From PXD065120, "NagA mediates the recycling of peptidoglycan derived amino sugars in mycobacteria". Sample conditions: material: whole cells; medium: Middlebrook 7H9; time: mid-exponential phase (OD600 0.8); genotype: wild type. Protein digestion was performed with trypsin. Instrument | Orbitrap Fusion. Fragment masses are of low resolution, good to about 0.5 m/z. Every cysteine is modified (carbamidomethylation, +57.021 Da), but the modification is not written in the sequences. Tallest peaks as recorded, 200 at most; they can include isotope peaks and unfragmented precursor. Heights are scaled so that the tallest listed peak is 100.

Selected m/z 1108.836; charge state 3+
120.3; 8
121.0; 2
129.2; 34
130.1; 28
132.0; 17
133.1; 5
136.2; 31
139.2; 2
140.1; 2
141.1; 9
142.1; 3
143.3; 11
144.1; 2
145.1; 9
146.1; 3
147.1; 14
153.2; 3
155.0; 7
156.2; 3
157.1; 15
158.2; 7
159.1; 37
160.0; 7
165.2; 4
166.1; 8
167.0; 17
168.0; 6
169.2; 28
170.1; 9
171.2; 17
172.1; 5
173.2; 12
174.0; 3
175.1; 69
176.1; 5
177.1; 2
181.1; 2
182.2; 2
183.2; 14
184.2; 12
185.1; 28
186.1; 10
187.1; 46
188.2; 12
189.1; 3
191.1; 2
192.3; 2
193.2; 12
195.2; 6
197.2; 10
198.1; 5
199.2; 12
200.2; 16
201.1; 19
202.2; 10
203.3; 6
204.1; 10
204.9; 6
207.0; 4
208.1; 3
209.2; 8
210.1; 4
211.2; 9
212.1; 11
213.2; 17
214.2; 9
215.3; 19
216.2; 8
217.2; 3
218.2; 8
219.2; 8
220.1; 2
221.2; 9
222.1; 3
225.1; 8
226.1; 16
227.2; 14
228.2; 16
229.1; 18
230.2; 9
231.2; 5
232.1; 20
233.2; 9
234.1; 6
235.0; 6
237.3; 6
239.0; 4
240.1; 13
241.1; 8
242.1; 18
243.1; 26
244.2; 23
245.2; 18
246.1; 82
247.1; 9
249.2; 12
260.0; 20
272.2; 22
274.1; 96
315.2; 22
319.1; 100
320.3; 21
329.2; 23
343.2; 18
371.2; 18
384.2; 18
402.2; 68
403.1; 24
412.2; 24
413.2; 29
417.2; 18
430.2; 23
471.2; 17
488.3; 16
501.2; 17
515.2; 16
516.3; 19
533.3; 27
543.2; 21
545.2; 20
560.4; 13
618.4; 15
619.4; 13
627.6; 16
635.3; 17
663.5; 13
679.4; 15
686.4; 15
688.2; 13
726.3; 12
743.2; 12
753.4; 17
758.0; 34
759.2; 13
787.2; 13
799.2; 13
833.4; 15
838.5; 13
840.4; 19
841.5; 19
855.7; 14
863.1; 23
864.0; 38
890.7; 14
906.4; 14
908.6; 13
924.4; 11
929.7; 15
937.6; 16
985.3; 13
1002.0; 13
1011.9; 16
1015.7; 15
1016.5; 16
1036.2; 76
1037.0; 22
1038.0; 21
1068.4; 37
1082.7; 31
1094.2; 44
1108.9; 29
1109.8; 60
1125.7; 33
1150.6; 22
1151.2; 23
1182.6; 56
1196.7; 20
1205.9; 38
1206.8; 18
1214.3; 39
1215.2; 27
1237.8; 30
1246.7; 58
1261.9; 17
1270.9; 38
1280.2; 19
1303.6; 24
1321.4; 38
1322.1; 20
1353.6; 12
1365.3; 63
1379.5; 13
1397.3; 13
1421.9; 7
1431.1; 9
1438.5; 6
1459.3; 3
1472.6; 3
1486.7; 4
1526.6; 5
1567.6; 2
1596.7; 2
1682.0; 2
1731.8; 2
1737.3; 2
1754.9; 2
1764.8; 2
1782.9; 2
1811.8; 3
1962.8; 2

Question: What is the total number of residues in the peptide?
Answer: 28 residues in total.

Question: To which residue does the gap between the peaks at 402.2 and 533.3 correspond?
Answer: The spacing of 131.1 matches methionine (M), whose residue mass is 131.0.

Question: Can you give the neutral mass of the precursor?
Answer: The neutral mass is 3323.486 Da, from (m/z − 1.00728) × 3.

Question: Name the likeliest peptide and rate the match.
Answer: SWQMSTIQLDFNM(+15.99)PDRFELEYTAADGSR
Estimated probability: 0.98

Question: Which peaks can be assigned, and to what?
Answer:
* 175.1 = y1
* 319.1 = y3
* 840.4 = y8
* 1082.7 = y10
* 758.0 = y13 2+
* 864.0 = y15 2+
* 937.6 = y16 2+
* 1068.4 = y18 2+
* 1125.7 = y19 2+
* 274.1 = b2
* 402.2 = b3
* 533.3 = b4
* 906.4 = b15 2+
* 157.1 = y1-H2O
* 384.2 = b3-H2O
* 515.2 = b4-H2O
* 246.1 = a2
* 136.2 = imm Y
* 159.1 = imm W
* 403.1 = b3 isotope

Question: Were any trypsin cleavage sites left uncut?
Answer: The count is 1, after R16.

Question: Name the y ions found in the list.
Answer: y1, y3, y8, y10, y13, y15, y16, y18 and y19.